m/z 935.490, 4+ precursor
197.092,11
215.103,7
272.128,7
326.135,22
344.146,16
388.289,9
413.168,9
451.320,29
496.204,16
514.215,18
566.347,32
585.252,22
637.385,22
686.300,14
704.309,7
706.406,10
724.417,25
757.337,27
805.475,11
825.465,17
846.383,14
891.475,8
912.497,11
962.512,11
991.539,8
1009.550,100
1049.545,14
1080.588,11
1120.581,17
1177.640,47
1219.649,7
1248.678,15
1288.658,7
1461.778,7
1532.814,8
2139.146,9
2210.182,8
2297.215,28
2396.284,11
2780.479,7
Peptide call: (ac)-ATESTATAAIAAELVSADK(tmtpro)VEDAPAPSTSADK(tmtpro) 99%
Formula: C147[13C]14H266N36[15N]4O60
Explained intensity: 82%
Bond coverage: 19 of 31
From protein: Nuclear autoantigenic sperm protein (Nasp, Q66HD3)
Neutral mass: 3737.931 Da
Residues the ladder does not order: A1-T2, S4-T7, A11-L14, D18-D22
Fragment assignments:
mz,ion
451.320,y1
566.347,y2
637.385,y3
724.417,y4
825.465,y5
912.497,y6
1009.550,y7
1080.588,y8
1177.640,y9
1248.678,y10
2139.146,y15
2210.182,y16
2297.215,y17
2396.284,y18
2780.479,y22
215.103,b2
344.146,b3
704.309,b7
846.383,b9
706.406,y4-H2O
991.539,y7-H2O
197.092,b2-H2O
326.135,b3-H2O
413.168,b4-H2O
514.215,b5-H2O
585.252,b6-H2O
686.300,b7-H2O
757.337,b8-H2O

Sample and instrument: The sample material stems from Rattus norvegicus. Conditions of this sample: material: hippocampus; time: young adult (8 weeks old at start); tmt mix: ethanol gavage and water gavage rats; fraction: 13. Digestion was done with trypsin. Tandem mass spectra were obtained on Q Exactive HF.